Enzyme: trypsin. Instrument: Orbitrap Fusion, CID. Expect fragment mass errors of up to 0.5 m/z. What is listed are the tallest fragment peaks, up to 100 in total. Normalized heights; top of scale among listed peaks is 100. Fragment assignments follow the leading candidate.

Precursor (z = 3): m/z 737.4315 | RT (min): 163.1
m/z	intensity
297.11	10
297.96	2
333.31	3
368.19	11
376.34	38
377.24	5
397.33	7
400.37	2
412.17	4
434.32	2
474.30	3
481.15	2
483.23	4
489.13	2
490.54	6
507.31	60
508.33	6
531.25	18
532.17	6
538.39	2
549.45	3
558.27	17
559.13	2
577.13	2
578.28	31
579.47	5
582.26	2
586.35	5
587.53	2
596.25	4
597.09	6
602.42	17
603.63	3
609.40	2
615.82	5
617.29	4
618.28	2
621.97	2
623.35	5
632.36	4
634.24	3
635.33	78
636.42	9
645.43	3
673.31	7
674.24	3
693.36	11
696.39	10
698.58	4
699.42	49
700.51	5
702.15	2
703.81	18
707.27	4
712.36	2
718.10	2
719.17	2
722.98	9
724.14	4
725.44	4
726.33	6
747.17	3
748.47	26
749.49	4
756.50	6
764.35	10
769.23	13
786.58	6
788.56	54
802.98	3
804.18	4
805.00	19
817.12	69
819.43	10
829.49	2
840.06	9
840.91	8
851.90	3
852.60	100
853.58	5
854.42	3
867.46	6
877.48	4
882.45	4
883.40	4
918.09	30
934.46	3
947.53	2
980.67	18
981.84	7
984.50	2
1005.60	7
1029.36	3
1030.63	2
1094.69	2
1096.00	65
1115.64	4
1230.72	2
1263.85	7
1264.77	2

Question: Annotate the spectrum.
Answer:
y1 +K[TMT6plex]	376.34
y2 +M	507.31
y3 +A	578.28
y4 +G	635.33
y5 +L	748.47
y6 +A	819.43
y7 +Q	947.53
y9 +PA	1115.64
y10 +D	1230.72
y13^2 +PAL	756.50
b2 +[TMT6plex]-AV	400.37
b3 +W	586.35
b4 +I	699.42
b6 +PA	867.46
b7 +L	980.67
b10 +DPA	1263.85
b11^2 +Q	696.39
b13^2 +AL	788.56
b14^2 +G	817.12
b15^2 +A	852.60
b16^2 +M	918.09
b12-H2O^2	722.98
y9^2 or a3	558.27
y1 isotope	377.24
y2 isotope	508.33
y3 isotope	579.47
b3 isotope	587.53
y4 isotope	636.42
b4 isotope	700.51
y5 isotope	749.49
b7 isotope	981.84
b10 isotope	1264.77

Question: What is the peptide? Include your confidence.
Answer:
- [TMT6plex]-AVWIPALDPAQALGAMK[TMT6plex] 99%

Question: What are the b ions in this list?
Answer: b2, b3, b4, b6, b7, b10, b11, b13, b14, b15 and b16.

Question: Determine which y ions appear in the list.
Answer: y1, y2, y3, y4, y5, y6, y7, y9, y10 and y13.

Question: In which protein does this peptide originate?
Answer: AMP-activated protein kinase glycogen-binding domain-containing protein (PAPYR_6562, A0ABQ8UGH8), residues 133 to 149.